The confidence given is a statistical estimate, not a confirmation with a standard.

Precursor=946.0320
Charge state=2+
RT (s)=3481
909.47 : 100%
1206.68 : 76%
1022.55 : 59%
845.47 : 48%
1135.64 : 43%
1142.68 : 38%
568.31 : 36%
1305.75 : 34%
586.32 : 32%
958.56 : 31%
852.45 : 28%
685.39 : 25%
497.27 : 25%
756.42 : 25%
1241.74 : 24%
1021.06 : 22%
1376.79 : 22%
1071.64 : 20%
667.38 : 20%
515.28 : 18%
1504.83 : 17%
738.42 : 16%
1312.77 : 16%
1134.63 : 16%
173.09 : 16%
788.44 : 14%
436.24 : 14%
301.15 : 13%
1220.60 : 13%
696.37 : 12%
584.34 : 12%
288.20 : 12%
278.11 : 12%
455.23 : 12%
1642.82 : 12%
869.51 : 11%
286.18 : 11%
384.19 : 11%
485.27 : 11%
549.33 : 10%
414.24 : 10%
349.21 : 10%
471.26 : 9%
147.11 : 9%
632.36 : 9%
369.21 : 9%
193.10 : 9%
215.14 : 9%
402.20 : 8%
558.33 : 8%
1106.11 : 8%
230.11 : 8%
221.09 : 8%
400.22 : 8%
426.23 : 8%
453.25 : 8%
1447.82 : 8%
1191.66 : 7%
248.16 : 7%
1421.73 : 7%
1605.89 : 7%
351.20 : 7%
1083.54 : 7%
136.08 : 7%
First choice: TALTGAAVAILGGVM[+15.9949]LSTTK
How sure: 99%
Modified residues: oxidation on M15
Theoretical neutral mass: 1890.0496 Da
Matched intensity: 77%
Cleavages seen: 17 of 19
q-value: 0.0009
Source protein: Putative glycolate oxidase, subunit GlcD (HMP0721_1530, E6MHP5)
Location: 81-100
Organism: Pseudoramibacter alactolyticus
Annotated peaks:
909.47 → y(9)
1206.68 → y(12)
1022.55 → y(10)
845.47 → y(9)-CH4SO
1135.64 → y(11)
1142.68 → y(12)-CH4SO
568.31 → b(7)-H2O
1305.75 → y(13)
586.32 → b(7)
958.56 → y(10)-CH4SO
852.45 → y(8)
685.39 → b(8)
497.27 → b(6)-H2O
756.42 → b(9)
1241.74 → y(13)-CH4SO
1376.79 → y(14)
1071.64 → y(11)-CH4SO
667.38 → b(8)-H2O
515.28 → b(6)
1504.83 → y(16)
738.42 → b(9)-H2O
173.09 → b(2)
436.24 → y(4)
301.15 → int. TGAA
696.37 → y(6)
869.51 → b(10)
286.18 → b(3)
549.33 → y(5)
349.21 → y(3)
147.11 → y(1)
632.36 → y(6)-CH4SO
369.21 → b(4)-H2O
215.14 → int. LT
558.33 → a(7)
230.11 → int. TGA
426.23 → b(5)-H2O
1447.82 → y(15)
248.16 → y(2)
1605.89 → y(17)

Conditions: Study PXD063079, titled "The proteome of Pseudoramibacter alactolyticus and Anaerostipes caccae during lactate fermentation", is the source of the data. Species in the dataset: Anaerostipes caccae and Pseudoramibacter alactolyticus. Recorded for this sample: material: cells; time: mid-exponential phase. The protease here was trypsin. Spectra were recorded on Q Exactive using HCD fragmentation.